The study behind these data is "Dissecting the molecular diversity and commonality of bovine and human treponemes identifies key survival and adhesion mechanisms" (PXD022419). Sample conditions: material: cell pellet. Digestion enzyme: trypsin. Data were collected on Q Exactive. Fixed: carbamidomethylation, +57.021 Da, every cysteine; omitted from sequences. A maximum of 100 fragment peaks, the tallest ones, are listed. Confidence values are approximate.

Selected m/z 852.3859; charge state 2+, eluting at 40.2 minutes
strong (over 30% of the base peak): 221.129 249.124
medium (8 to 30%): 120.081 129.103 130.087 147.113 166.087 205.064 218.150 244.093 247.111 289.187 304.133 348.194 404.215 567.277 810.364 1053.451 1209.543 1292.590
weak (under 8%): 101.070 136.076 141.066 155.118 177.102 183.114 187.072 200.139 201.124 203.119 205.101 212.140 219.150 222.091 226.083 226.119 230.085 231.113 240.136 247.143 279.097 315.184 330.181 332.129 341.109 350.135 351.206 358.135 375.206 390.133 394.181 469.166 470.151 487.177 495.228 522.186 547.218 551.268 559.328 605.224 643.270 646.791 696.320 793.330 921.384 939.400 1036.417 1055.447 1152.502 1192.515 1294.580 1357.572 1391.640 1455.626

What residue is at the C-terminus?
Lysine, symbol K.

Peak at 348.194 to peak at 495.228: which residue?
The two peaks differ by 147.034; this matches methionine (M) with oxidation, residue mass 147.035.

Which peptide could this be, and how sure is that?
1. TFVM[Oxidation]GVNENEYDAAK - 99%

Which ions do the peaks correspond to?
mz,ion
221.129,a(2)
249.124,b(2)
1053.451,y(9)
1209.543,y(11)
348.194,b(3)
147.113,y(1)
304.133,internal VM[Oxidation]G
289.187,y(3)
567.277,y(5)
404.215,y(4)
120.081,imm(F)
244.093,internal NE
218.150,y(2)
247.111,internal VM[Oxidation]
810.364,y(7)
129.103,y(1)-H2O
205.064,internal M[Oxidation]G
130.087,y(1)-NH3
136.076,imm(Y)
696.320,y(6)
487.177,internal NENE
939.400,y(8)
226.083,internal NE-H2O
330.181,b(3)-H2O
350.135,internal YDA
358.135,internal NEN
219.150,internal FV-CO
187.072,internal DA
1036.417,y(9)-NH3
1391.640,y(13)-CH4SO
495.228,b(4)
200.139,y(2)-H2O
279.097,internal YD
247.143,internal FV
394.181,internal FVM[Oxidation]
201.124,y(2)-NH3
793.330,y(7)-NH3
231.113,b(2)-H2O
1192.515,y(11)-NH3
522.186,internal NEYD